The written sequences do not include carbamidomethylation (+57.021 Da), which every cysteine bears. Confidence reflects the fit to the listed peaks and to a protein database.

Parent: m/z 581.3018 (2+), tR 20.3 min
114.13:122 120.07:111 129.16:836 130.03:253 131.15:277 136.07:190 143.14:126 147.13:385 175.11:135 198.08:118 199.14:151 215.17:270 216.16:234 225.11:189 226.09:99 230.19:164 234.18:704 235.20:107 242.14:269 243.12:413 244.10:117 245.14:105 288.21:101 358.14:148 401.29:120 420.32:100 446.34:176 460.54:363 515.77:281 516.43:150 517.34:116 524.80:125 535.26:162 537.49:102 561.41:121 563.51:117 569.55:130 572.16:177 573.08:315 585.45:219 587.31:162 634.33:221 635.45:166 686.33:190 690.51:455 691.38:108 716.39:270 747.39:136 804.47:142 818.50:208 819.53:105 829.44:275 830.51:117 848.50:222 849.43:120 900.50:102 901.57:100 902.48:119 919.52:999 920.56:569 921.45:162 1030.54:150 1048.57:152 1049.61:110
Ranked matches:
#1 (ac)-AETKEDLVSK (confidence 99%)
Elemental formula: C49H84N12O20 | Calculated mass: 1160.5925 Da | Bond coverage: 9 of 9 | Order taken from the database: none
Fragment matches:
ion	m/z
b1	114.13
y1-H2O	129.16
y1	147.13
a2	215.17
b2-H2O	225.11
y2	234.18
b2	243.12
y4	446.34
y8 2+	460.54
y9 2+	524.80
y5	561.41
y6	690.51
y6 isotope	691.38
b6	716.39
y7	818.50
y7 isotope	819.53
b7	829.44
b7 isotope	830.51
a8	900.50
y8-NH3	902.48
y8	919.52
y8 isotope	920.56
y9-H2O	1030.54
y9	1048.57
y9 isotope	1049.61

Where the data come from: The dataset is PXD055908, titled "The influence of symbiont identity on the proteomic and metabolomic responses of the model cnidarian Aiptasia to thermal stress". Organism: Exaiptasia diaphana. The protease here was trypsin. The instrument in this experiment was Orbitrap Fusion Lumos; ions were fragmented by HCD. Expect fragment mass errors of up to 0.5 m/z.